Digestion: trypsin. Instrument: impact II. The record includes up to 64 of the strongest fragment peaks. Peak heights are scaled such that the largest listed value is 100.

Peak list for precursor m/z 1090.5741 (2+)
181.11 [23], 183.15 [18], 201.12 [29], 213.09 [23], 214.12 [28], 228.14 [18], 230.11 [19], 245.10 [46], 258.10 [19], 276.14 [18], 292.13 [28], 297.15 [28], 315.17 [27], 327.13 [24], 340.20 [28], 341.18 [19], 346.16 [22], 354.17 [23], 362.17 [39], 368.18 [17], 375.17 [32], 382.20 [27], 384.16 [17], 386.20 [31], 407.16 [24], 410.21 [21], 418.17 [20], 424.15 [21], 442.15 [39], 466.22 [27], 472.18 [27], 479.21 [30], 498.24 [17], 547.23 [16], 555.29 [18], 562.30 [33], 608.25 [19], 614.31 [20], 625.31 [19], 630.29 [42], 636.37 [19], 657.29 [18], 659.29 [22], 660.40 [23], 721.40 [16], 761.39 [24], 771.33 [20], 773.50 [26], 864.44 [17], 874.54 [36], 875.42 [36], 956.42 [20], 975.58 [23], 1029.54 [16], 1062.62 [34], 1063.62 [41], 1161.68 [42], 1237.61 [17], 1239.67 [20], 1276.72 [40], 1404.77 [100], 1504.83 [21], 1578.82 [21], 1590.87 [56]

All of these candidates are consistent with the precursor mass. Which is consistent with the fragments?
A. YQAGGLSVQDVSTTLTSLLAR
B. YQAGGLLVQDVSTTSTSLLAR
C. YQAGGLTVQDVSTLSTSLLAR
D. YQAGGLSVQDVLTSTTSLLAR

A fits best.

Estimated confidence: confident
Assignments: y6 = 660.40; y7 = 773.50; y8 = 874.54; y9 = 975.58; y10 = 1062.62; y11 = 1161.68; y12 = 1276.72; y13 = 1404.77; y15 = 1590.87; b2 = 292.13; internal GGL = 228.14; internal SVQ-H2O = 297.15; internal SVQ = 315.17; y10 isotope = 1063.62